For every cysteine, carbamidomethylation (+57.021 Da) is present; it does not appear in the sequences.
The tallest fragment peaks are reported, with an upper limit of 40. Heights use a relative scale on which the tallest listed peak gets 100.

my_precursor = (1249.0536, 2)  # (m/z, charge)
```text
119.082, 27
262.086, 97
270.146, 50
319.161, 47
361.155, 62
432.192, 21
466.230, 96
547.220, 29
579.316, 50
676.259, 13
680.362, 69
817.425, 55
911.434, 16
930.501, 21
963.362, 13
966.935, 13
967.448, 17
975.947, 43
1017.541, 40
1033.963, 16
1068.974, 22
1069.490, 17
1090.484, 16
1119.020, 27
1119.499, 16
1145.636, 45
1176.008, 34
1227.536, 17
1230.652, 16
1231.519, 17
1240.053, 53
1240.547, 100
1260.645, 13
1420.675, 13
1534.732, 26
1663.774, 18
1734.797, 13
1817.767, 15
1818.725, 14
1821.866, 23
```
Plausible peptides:
- TCVADESAENCDKSLHTLFGDK | confident
PTMs: only the fixed ones | Calculated monoisotopic mass: 2496.0897 Da | Matched intensity: 82% | Taxon: Homo sapiens | Neutral mass: 2496.093 Da | Residues whose order the peaks leave open: T1-C2, G20-D21
Peak annotations:
y3 319.161
y4 466.230
y5 579.316
y6 680.362
y7 817.425
y8 930.501
y9 1017.541
y10 1145.636
y11 1260.645
y12 1420.675
y13 1534.732
y14 1663.774
y15 1734.797
y16 1821.866
y16++ 911.434
y17++ 975.947
y19++ 1068.974
b2 262.086
b3 361.155
b4 432.192
b5 547.220
b6 676.259
b9 963.362
b16 1817.767
b21++ 1176.008
y17-H2O++ 966.935
y17-NH3++ 967.448
precursor-H2O++ 1240.053
precursor-NH3++ 1240.547

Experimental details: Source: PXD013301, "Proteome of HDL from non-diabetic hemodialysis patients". The sample originates from Homo sapiens. Sample details: material: HDL from plasma; clinical group: healthy control (potential kidney donor). Digestion protease: trypsin. Mass spectrometer: Q Exactive.